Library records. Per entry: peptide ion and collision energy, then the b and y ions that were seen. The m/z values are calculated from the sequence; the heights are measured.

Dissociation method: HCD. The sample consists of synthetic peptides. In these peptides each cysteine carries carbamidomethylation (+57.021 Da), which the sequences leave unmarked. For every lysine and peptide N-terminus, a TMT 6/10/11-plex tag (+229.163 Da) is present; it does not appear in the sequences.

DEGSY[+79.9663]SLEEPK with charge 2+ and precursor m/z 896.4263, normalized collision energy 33
345.197	30 "b1+"
376.276	9 "y1+"
473.328	100 "y2+"
474.240	25 "b2+"
531.261	6 "b3+"
602.371	17 "y3+"
618.293	6 "b4+"
731.414	8 "y4+"
844.498	4 "y5+"
861.323	4 "b5+"
931.530	5 "y6+"
948.355	4 "b6+"
1061.439	4 "b7+"
1174.559	1 "y7+"
1190.482	12 "b8+"
1261.591	1 "y8+"
1318.613	5 "y9+"
1319.524	21 "b9+"
1447.656	2 "y10+"

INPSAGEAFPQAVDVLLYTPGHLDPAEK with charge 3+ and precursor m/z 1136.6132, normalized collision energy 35
343.254	10 "b1+"
376.276	18 "y1+"
457.297	12 "b2+"
505.318	4 "y2+"
519.793	2 "y7++"
576.355	3 "y3+"
596.830	14 "y9++"
641.382	4 "b4+"
647.354	7 "y10++"
673.408	92 "y4+"
712.419	9 "b5+"
769.441	5 "b6+"
785.427	3 "y12++"
788.435	17 "y5+"
898.483	13 "b7+"
901.519	10 "y6+"
969.520	32 "b8+"
1038.578	7 "y7+"
1095.600	7 "y8+"
1116.589	100 "b9+"
1146.625	2 "y19++"
1192.652	39 "y9+"
1293.700	10 "y10+"
1341.700	6 "b11+"
1368.216	1 "b24++"
1412.737	4 "b12+"
1456.763	10 "y11+"
1511.806	3 "b13+"
1569.847	5 "y12+"
1626.833	6 "b14+"
1725.901	2 "b15+"
1838.985	3 "b16+"

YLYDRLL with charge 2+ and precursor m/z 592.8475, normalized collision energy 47
132.102	4 "y1+"
393.234	53 "b1+"
401.287	56 "y3+"
506.318	41 "b2+"
516.314	5 "y4+"
669.381	13 "b3+"
679.377	7 "y5+"
784.408	100 "b4+"
792.461	8 "y6+"

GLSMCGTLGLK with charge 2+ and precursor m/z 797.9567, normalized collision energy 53
287.192	100 "b1+"
376.276	28 "y1+"
400.276	53 "b2+"
487.308	55 "b3+"
489.360	4 "y2+"
546.381	9 "y3+"
618.348	13 "b4+"
659.465	2 "y4+"
778.379	7 "b5+"
835.400	8 "b6+"
936.448	2 "b7+"

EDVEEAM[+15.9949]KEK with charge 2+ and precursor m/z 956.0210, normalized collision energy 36
359.213	28 "b1+"
376.276	38 "y1+"
474.240	100 "b2+"
505.318	16 "y2+"
540.828	3 "y5++"
573.308	19 "b3+"
605.349	3 "y6++"
669.871	2 "y7++"
702.351	38 "b4+"
719.405	12 "y8++"
768.387	5 "b9++"
776.918	4 "y9++"
831.393	38 "b5+"
862.576	25 "y3+"
902.430	25 "b6+"
1080.649	7 "y5+"
1209.691	4 "y6+"
1338.734	6 "y7+"
1437.802	6 "y8+"
1552.829	4 "y9+"

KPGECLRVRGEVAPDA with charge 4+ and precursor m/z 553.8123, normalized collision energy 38
205.082	10 "y2+"
294.218	63 "b1++"
302.135	100 "y3+"
342.744	2 "b2++"
371.255	4 "b3++"
373.172	11 "y4+"
433.925	8 "b7+++"
435.776	18 "b4++"
515.791	8 "b5++"
518.982	10 "b9+++"
572.333	10 "b6++"
581.003	90 "b11+++"
587.428	8 "b1+"
614.026	64 "b12+++"
637.705	71 "b13+++"
670.056	5 "b14+++"
671.848	10 "y12++"
708.398	29 "b15+++"
813.407	37 "y15++"
814.405	19 "y8+"
871.001	5 "b11++"